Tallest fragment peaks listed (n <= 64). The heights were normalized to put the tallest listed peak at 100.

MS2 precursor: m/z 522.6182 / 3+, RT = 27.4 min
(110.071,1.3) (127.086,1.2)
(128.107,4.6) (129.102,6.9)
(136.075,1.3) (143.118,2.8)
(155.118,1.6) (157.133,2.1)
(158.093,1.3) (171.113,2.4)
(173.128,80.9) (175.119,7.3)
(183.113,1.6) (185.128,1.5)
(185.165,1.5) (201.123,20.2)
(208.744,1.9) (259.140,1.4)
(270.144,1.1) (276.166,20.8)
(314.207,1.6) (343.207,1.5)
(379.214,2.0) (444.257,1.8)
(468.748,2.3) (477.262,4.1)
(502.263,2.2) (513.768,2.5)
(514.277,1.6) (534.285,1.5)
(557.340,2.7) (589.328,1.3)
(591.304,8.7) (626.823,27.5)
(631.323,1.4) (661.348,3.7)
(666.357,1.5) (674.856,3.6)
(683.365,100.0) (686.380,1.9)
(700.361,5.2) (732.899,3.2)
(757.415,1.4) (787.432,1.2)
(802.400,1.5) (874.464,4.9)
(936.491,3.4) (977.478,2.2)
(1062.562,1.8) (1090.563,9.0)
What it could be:
1. TVLANNPRPTPETR (firm, 99%)
Precursor error: +0.4 ppm; From protein: Monooxygenase (RAM_17035, A0A9R0U8T2); Protein positions: 233-246; Residues whose order the peaks leave open: P7-R8, P9-T10, P11-E12
Peak identities:
683.365  y12^2
173.128  a2
626.823  y11^2
276.166  y2
201.123  b2
591.304  y10^2
175.119  y1
700.361  y6
477.262  y8^2
674.856  y12-17^2
936.491  y8-17
732.899  y13^2
468.748  y8-17^2
502.263  y4
157.133  internal LA-28
314.207  b3
183.113  b2-18
185.128  internal LA
534.285  y9^2
259.140  y2-17
158.093  y1-17
Probably mixed in: VASTELTPAR, 2+, precursor 522.79. Ions: b2 171.113, y3 343.207, y4 444.257, y5 557.340, y6 686.380, y7 787.432, y8 874.464

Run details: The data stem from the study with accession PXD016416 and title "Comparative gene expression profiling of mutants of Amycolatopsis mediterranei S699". Organism of origin: Amycolatopsis mediterranei S699. Proteolytic enzyme: trypsin. The mass spectrometer used for acquisition was Q Exactive.